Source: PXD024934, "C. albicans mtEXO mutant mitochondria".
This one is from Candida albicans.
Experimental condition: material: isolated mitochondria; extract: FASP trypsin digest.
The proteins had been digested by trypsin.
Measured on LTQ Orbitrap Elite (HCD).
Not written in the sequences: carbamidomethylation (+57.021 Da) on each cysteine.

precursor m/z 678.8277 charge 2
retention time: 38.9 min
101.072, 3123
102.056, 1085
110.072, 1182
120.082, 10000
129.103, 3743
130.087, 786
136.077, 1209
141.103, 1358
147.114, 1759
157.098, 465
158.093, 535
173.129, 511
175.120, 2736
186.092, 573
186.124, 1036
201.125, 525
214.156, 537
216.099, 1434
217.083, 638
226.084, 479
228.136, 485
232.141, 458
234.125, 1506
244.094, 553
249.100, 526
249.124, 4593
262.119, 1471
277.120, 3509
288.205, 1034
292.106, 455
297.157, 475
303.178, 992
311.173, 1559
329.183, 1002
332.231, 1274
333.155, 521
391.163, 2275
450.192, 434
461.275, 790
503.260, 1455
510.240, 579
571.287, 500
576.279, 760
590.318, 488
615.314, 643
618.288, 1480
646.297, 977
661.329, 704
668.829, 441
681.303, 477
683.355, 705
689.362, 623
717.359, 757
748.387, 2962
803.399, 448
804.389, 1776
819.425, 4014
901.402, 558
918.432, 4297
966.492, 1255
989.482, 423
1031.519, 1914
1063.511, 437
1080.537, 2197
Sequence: FENFAASEEGKK
Assignment confidence: secure
Lower-ranked matches: -
Modifications: none; Mass error: +3.8 ppm; Matched intensity: 55%; Source protein: Phospholipase (PLD1, A0A1D8PF62); Neutral mass: 1355.641 Da
Peak annotations: immonium E = 102.056, immonium F = 120.082, y1-H2O = 129.103, y1-NH3 = 130.087, y1 = 147.114, GK internal = 186.124, EN-CO internal = 216.099, SE internal = 217.083, EN-H2O internal = 226.084, NF-CO internal = 234.125, EN internal = 244.094, a2 = 249.124, NF internal = 262.119, b2 = 277.120, y3 = 332.231, NFA internal = 333.155, b3 = 391.163, y4 = 461.275, y5 = 590.318, y7 = 748.387, y8 = 819.425, y9 = 966.492, y10-NH3 = 1063.511, y10 = 1080.537